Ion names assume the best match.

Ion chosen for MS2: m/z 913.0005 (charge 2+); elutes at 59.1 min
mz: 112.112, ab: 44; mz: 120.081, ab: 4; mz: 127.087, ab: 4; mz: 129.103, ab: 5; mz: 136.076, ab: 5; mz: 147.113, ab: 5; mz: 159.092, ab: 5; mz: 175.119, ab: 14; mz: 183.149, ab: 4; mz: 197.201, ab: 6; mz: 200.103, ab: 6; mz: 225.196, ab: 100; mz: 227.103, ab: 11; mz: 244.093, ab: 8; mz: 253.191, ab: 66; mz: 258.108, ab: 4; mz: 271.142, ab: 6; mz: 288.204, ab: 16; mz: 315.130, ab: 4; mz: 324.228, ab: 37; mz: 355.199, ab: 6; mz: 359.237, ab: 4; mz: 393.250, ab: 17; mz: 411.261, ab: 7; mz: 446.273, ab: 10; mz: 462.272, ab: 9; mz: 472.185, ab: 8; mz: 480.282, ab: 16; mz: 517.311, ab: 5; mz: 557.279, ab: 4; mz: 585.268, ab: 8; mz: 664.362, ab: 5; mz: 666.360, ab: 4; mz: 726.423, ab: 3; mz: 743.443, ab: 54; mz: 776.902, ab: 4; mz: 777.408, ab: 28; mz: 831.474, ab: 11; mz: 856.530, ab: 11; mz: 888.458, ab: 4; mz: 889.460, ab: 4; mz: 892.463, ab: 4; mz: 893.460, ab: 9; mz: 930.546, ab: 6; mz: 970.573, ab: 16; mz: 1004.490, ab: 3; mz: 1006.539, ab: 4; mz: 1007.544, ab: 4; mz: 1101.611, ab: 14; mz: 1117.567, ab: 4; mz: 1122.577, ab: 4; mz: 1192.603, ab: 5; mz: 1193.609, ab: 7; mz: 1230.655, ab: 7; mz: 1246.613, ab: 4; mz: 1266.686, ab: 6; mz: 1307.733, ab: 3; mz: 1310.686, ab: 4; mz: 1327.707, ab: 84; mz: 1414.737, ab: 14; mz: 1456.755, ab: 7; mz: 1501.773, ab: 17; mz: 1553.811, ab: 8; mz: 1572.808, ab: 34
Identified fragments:
| m/z | ion |
|---|---|
| 112.112 | a1 |
| 175.119 | y1 |
| 225.196 | a2 |
| 227.103 | PE internal |
| 253.191 | b2 |
| 288.204 | y2 |
| 324.228 | b3 |
| 359.237 | y3 |
| 393.250 | b4-18 |
| 411.261 | b4 |
| 446.273 | y4 |
| 472.185 | PEMN internal |
| 480.282 | b5-18 |
| 585.268 | PEMNL internal |
| 664.362 | y12^2+ |
| 726.423 | y7-17 |
| 743.443 | y7 |
| 856.530 | y8 |
| 970.573 | y9 |
| 1101.611 | y10 |
| 1230.655 | y11 |
| 1310.686 | y12-17 |
| 1327.707 | y12 |
| 1414.737 | y13 |
| 1501.773 | y14 |
| 1572.808 | y15 |
Possible peptides:
#1 (+26.02)-IIASSPEMNLPTVSALR [highly likely]
PTMs: an acetaldehyde adduct on the N-terminus
Calculated mass: 1823.9815 Da
Error: +2.7 ppm
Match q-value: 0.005
From protein: Pyrroline-5-carboxylate reductase 2 (PYCR2, Q96C36)
Residues: 30-46
Order not fixed by the main ion series: I1-I2, P11-V13

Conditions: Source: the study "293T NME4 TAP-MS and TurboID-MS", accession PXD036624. The biological material was derived from Homo sapiens. Recorded for this sample: strain: HEK293T; material: cells; treatment: bait: NME4. Protease for the digest: trypsin. These are HCD spectra acquired on Q Exactive HF.